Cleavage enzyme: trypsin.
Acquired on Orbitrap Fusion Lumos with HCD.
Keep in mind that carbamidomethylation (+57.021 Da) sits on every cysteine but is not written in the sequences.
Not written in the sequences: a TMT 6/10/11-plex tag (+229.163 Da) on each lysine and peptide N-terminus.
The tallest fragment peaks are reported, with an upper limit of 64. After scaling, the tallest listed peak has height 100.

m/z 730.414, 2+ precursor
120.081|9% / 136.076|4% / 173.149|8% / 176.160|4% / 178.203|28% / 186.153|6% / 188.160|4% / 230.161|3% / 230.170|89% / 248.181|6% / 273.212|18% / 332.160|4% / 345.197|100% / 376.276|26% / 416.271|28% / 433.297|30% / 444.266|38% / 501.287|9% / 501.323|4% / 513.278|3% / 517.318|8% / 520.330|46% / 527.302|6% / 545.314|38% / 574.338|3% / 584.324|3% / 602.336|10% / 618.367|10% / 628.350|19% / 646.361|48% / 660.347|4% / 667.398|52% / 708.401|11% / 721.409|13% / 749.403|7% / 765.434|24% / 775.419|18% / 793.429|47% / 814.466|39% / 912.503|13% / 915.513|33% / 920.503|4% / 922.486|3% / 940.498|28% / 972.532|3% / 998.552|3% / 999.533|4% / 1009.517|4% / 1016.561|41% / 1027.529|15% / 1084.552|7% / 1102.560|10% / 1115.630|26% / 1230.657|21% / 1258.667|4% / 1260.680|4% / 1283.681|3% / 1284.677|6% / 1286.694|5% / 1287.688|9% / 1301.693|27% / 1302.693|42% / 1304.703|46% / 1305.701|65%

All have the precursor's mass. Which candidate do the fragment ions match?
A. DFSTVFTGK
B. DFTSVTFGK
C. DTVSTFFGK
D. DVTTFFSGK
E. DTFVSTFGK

The answer is DVTTFFSGK, option D. Matches (b and y ions) = 6 for A, 6 for B, 8 for C, 16 for D and 6 for E.

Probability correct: 99%
Annotated peaks:
120.081: imm(F)
230.170: intact tag
345.197: b1+
376.276: y1+
416.271: a2+
433.297: y2+
444.266: b2+
517.318: a3+
520.330: y3+
527.302: b3-H2O+
545.314: b3+
618.367: a4+
628.350: b4-H2O+
646.361: b4+
667.398: y4+
721.409: p-H2O++
765.434: a5+
775.419: b5-H2O+
793.429: b5+
814.466: y5+
912.503: a6+
915.513: y6+
922.486: b6-H2O+
940.498: b6+
998.552: y7-H2O+
999.533: y7-NH3+
1009.517: b7-H2O+
1016.561: y7+
1027.529: b7+
1084.552: b8+
1115.630: y8+